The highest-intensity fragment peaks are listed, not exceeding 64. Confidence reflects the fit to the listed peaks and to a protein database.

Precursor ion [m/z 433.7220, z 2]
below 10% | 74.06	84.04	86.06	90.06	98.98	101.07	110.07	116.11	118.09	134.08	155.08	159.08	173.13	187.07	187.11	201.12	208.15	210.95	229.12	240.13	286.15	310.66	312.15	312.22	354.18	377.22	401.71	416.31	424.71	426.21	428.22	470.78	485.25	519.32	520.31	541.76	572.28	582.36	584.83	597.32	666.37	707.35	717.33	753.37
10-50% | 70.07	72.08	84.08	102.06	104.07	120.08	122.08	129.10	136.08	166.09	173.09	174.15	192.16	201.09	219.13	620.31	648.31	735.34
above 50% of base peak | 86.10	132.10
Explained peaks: 84.04 Imm-E-H2O | 86.10 Imm-L/I | 102.06 Imm-E | 132.10 y1 | 136.08 Imm-Y | 173.09 a2 | 201.09 b2 | 201.12 y2-H2O | 219.13 y2 | 286.15 int. ER | 428.22 b4 | 485.25 b5 | 620.31 a6 | 648.31 b6 | 707.35 a7 | 717.33 b7-H2O | 735.34 b7
Best candidate: AERAGYSL
Estimated probability: 0.99
Competing matches: n/a
PTMs: none
Precursor mass error: +0.1 ppm
Bond coverage: 5 of 7
Residues whose order the peaks leave open: A1-E2, R3-A4

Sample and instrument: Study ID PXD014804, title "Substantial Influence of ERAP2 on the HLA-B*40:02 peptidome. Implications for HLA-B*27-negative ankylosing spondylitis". The sample was taken from Homo sapiens. The study asks how the aminopeptidase ERAP2 shapes the peptide repertoire presented by HLA-B*40:02, an MHC class I allele linked to ankylosing spondylitis. HLA-B*40:02-bound peptides from wild-type and CRISPR ERAP2-knockout C1R-B*40:02 transfectant cells were compared by label-free quantitative LC-MS/MS, with three independent preparations per cell line. Conditions of this sample: strain: HMy2.C1R transfected with HLA-B*40:02; material: B lymphoblastoid cells; extract: HLA class I-bound peptides (W6/32 immunoaffinity, acid elution). Was there a digestion step? No, the peptides were measured without protease treatment. Setup: Q Exactive, HCD.